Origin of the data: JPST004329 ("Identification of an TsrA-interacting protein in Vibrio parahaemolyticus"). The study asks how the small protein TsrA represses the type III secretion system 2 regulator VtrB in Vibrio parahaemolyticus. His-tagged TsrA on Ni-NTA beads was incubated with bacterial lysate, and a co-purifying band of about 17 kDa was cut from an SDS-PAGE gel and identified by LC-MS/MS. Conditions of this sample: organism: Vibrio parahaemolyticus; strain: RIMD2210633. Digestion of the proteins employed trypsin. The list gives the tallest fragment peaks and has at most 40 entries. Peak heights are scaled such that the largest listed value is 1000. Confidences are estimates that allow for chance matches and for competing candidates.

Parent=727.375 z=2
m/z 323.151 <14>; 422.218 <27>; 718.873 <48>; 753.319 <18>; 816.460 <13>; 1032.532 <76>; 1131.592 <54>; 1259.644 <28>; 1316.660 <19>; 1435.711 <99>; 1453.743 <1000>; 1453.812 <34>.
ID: HGQVSEDNITVVR
Est. probability: 0.99
Modified residues: none | Calculated monoisotopic mass: 1452.7321 Da | Bond coverage: 6 of 12 | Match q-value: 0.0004 | Neutral mass: 1452.735 Da | Order taken from the database: S5-E6, N8-R13
Peak annotations:
m/z 323.151 <14> b3+; 422.218 <27> b4+; 718.873 <48> precursor-NH3++; 753.319 <18> b7+; 816.460 <13> y7+; 1032.532 <76> y9+; 1131.592 <54> y10+; 1259.644 <28> y11+; 1316.660 <19> y12+; 1435.711 <99> ?; 1453.743 <1000> precursor+; 1453.812 <34> ?.